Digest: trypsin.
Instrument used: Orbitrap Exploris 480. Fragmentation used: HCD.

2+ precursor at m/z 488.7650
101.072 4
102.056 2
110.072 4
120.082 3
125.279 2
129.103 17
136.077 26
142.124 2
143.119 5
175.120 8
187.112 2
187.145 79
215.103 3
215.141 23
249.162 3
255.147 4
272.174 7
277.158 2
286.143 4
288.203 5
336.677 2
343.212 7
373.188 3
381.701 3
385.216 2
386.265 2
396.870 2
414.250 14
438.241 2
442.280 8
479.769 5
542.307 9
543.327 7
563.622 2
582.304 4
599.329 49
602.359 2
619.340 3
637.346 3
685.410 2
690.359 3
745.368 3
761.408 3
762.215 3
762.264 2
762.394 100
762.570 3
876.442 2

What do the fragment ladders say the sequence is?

Charge 2+ and m/z 488.7650 put the neutral mass of the precursor at 975.515 Da.

y ions read from the C-terminal end; the starting point is water plus a proton (19.018):
y1 175.120: +156.102 = R
y2 272.174: +97.054 = P
y3 343.212: +71.038 = A
y4 414.250: +71.038 = A
y5 542.307: +128.057 = Q
y6 599.329: +57.022 = G
y7 762.394: +163.065 = Y
Remainder from the last y ion to MH+: 214.13 = possibly L/I + T (order not shown)

Reading, N- to C-terminus: [214.13 Da]YGQAAPR (unresolved stretches are given as masses).

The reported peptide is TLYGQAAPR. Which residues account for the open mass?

The gap of 214.13 is TL, calculated 214.132.
Its calculated mass is 975.514 Da, and the precursor gives 975.515.

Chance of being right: 99%
Peak assignments: 762.394 [y7], 187.145 [a2], 599.329 [y6], 136.077 [immonium Y], 215.141 [b2], 414.250 [y4], 542.307 [y5], 175.120 [y1], 343.212 [y3], 272.174 [y2], 479.769 [parent-H2O^2], 101.072 [immonium Q], 582.304 [y6-NH3], 255.147 [y2-NH3], 373.188 [y7-NH3^2], 745.368 [y7-NH3], 381.701 [y7^2], 249.162 [int. LY-CO], 277.158 [int. LY], 438.241 [y8^2]